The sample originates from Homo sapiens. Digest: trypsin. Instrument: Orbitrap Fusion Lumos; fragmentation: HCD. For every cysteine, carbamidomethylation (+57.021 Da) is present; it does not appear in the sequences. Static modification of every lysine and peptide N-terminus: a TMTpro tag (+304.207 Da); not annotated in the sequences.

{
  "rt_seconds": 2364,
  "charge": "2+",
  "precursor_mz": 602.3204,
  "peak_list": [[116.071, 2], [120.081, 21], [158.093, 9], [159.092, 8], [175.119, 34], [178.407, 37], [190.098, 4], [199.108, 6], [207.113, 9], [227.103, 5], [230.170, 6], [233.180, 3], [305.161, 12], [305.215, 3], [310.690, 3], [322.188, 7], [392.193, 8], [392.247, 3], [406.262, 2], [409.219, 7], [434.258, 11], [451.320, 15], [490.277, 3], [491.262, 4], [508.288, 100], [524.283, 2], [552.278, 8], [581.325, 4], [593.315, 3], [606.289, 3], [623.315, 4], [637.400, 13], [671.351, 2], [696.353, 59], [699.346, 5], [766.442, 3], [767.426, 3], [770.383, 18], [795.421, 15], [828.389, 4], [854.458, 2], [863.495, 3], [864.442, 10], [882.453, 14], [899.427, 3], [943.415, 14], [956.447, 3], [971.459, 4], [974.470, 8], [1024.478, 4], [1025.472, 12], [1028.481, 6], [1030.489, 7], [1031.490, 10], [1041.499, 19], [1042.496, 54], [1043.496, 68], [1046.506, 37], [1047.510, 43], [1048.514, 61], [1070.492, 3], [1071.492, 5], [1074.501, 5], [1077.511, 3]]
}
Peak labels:
* 175.119 = y1 +R
* 322.188 = y2 +F
* 409.219 = y3 +S
* 508.288 = y4 +V
* 623.315 = y5 +D
* 770.383 = y6 +F
* 434.258 = b1 +E
* 581.325 = b2 +F
* 696.353 = b3 +D
* 795.421 = b4 +V
* 882.453 = b5 +S
* 158.093 = y1-NH3
* 305.161 = y2-NH3
* 392.193 = y3-NH3
* 490.277 = y4-H2O
* 491.262 = y4-NH3
* 606.289 = y5-NH3
* 864.442 = b5-H2O
* 406.262 = a1
* 767.426 = a4
* 854.458 = a5
* 593.315 = prec-H2O 2+
* 120.081 = F immonium
* 305.215 = intact tag
Best hit: EFDVSFR
Chance of being right: 99%
Modified residues: only the fixed ones; Precursor error: +0.5 ppm; Cleavages seen: 6 of 6; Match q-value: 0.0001; From protein: Zinc finger CCHC domain-containing protein 3 (ZCCHC3, Q9NUD5); Protein's organism: Homo sapiens; Order taken from the database: none
Likely co-fragmented peptide: SCFEDPEWK, 3+, precursor 602.64. Ions: y1 451.320, b2 552.278, y2 637.400, b3 699.346, y3 766.442, b4 828.389, y4 863.495, b5 943.415